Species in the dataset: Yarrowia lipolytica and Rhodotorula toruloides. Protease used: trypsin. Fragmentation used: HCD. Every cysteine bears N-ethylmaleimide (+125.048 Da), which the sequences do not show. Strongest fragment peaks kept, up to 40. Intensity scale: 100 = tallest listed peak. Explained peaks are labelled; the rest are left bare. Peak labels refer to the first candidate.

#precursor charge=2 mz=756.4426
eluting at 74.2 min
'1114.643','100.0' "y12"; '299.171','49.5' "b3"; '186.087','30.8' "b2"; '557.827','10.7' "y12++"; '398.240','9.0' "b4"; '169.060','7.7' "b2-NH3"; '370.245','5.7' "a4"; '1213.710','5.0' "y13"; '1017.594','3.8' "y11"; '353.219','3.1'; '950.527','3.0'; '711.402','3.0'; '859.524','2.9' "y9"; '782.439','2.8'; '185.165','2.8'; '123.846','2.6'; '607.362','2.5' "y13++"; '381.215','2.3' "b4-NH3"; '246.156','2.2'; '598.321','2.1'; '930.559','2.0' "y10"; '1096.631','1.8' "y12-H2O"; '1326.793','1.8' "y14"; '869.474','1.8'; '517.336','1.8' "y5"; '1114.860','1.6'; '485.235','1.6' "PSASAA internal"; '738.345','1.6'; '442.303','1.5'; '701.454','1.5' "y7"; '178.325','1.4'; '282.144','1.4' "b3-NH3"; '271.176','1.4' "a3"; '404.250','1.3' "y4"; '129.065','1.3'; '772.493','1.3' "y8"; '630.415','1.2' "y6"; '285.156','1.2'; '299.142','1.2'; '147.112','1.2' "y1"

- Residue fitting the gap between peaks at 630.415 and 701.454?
  Subtraction gives 71.039, which matches the residue mass of alanine (A) (71.037).

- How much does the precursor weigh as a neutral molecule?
  A neutral mass of 1510.871 Da follows from (m/z − 1.00728) × 2.

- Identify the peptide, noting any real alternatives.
  GQLVPSASAALLASVK 99%

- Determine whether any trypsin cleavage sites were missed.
  Missed sites: 0.

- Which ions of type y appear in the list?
  y1, y4, y5, y6, y7, y8, y9, y10, y11, y12, y13 and y14.

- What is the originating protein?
  DIL domain-domain containing protein (AAT19DRAFT_13806, A0A2T0A9U9, Rhodotorula toruloides), residues 970 to 985; number of other genes with the same peptide: 2.